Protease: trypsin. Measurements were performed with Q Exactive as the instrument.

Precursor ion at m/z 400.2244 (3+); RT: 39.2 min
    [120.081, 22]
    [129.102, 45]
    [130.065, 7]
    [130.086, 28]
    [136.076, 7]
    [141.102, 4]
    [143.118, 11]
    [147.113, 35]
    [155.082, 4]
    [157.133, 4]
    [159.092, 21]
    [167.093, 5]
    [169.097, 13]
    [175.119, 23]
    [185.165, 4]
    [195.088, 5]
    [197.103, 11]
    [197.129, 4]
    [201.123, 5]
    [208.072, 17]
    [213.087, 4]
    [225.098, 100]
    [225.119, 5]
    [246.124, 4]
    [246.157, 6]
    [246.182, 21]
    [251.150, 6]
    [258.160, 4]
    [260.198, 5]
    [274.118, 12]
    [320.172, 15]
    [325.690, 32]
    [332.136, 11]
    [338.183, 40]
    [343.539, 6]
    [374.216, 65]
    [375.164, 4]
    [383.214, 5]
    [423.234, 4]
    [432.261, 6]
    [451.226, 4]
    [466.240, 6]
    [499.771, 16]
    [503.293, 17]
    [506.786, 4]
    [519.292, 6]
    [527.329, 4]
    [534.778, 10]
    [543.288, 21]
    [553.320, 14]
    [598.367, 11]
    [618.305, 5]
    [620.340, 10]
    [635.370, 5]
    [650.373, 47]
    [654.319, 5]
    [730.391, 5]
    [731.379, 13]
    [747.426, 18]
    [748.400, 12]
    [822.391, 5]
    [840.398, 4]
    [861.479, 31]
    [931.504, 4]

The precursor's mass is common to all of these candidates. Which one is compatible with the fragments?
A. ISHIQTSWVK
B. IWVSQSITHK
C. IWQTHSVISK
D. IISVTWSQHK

ISHIQTSWVK (A). In terms of matched b and y ions, the counts are 11 for A, 2 for B, 2 for C and 2 for D.

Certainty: high
Identified fragments: 129.102: y1-H2O; 130.086: y1-NH3; 147.113: y1; 159.092: imm. W; 201.123: b2; 246.182: y2; 320.172: b3-H2O; 338.183: b3; 375.164: int(TSW); 432.261: y3; 466.240: int(SHIQ); 499.771: y8 2+; 519.292: y4; 534.778: y9-NH3 2+; 543.288: y9 2+; 620.340: y5; 730.391: y6-H2O; 731.379: y6-NH3; 748.400: y6; 861.479: y7
Apparently also in the isolation window: DGPAIPPGIHAR [z=3] - 175.119: y1; 246.157: y2; 383.214: y3; 553.320: y5; 650.373: y6; 747.426: y7